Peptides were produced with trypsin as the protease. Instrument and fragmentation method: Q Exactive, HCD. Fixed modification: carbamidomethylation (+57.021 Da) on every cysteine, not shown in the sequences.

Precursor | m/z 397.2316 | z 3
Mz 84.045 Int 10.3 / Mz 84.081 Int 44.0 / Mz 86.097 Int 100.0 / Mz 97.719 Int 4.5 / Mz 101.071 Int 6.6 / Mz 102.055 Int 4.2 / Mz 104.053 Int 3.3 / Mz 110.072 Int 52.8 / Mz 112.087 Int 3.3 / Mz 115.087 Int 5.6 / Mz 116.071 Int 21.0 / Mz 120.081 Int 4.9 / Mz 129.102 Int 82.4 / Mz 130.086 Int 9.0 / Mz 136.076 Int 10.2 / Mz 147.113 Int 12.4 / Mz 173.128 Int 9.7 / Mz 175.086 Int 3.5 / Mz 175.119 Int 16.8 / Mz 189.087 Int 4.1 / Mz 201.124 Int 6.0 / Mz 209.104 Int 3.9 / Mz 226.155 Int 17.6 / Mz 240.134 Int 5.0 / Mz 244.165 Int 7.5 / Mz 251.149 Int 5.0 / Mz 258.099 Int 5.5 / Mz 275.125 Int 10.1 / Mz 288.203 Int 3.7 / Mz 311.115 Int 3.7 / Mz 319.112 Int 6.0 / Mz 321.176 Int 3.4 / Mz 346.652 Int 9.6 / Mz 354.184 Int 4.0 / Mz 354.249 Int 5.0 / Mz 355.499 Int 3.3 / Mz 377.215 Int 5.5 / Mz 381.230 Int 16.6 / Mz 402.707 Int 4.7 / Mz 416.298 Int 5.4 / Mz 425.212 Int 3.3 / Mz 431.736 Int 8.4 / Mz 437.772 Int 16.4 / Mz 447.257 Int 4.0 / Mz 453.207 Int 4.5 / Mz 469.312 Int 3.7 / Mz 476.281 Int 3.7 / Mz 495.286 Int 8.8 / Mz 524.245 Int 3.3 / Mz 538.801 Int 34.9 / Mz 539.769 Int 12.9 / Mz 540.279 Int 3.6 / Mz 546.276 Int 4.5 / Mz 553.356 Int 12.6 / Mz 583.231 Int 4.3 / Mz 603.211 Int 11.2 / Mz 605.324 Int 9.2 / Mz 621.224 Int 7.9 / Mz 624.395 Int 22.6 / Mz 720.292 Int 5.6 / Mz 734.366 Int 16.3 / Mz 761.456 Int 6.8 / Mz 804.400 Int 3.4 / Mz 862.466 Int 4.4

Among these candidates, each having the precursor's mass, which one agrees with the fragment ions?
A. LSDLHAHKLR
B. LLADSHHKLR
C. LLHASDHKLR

A; LSDLHAHKLR.

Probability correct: 99%
Peaks accounted for:
- 84.081: imm(K-NH3)
- 86.097: imm(L/I)
- 110.072: imm(H)
- 112.087: imm(R-NH3)
- 173.128: a2
- 175.119: y1
- 201.124: b2
- 209.104: internal-HA
- 251.149: internal-LH
- 288.203: y2
- 381.230: y6(2+)
- 416.298: y3
- 437.772: y7(2+)
- 453.207: internal-SDLH
- 495.286: y8(2+)
- 538.801: y9(2+)
- 553.356: y4
- 624.395: y5
- 761.456: y6